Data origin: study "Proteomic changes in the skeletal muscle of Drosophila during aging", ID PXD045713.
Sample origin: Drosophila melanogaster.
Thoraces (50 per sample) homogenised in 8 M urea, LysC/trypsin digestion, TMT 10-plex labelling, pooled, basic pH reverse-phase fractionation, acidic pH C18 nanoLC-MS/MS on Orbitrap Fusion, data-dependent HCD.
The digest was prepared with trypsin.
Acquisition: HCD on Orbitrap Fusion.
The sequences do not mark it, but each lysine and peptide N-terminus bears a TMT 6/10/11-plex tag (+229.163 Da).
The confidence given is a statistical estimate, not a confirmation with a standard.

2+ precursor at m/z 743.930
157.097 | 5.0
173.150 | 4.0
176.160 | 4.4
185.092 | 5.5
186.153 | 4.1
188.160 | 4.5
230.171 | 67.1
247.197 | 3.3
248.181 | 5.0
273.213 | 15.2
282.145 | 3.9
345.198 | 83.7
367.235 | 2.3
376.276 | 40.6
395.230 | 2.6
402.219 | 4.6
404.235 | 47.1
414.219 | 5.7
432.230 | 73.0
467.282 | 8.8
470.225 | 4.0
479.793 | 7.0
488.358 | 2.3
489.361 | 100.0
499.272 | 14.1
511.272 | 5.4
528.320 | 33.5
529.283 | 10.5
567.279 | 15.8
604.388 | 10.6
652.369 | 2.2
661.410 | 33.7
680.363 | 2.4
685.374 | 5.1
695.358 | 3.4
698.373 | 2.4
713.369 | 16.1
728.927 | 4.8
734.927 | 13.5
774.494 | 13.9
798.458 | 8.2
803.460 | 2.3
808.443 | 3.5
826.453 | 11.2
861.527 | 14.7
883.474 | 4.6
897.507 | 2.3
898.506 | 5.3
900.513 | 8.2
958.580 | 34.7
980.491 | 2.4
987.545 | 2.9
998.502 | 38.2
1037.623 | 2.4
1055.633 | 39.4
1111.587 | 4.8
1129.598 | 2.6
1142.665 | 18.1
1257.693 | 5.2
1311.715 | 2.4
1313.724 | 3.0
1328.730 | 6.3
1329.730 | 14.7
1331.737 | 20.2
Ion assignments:
376.28	y1
489.36	y2
604.39	y3
661.41	y4
774.49	y5
861.53	y6
958.58	y7
479.79	y7²⁺
1055.63	y8
528.32	y8²⁺
1142.67	y9
345.20	b1
432.23	b2
529.28	b3
713.37	b5
826.45	b6
883.47	b7
998.50	b8
1111.59	b9
1037.62	y8-H2O
414.22	b2-H2O
511.27	b3-H2O
695.36	b5-H2O
808.44	b6-H2O
980.49	b8-H2O
404.24	a2
685.37	a5
798.46	a6
734.93	parent-H2O²⁺
157.10	int(SP-CO)
185.09	int(SP)
282.15	int(SPP)
395.23	int(PPSL)
470.23	int(PSLGD)
567.28	int(PPSLGD)
230.17	whole tag
Top hit: DSPPSLGDLK - very high
Modified residues: only the fixed ones | Formula: C60[13C]8H113N13[15N]2O21 | Intensity explained: 83% | Bonds covered: 9 of 9 | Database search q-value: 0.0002 | From protein: IP12282p (CG13657, Q9VBT4) | Location: 155-164 | Precursor neutral mass: 1485.845 Da | Stretches of unproven order: none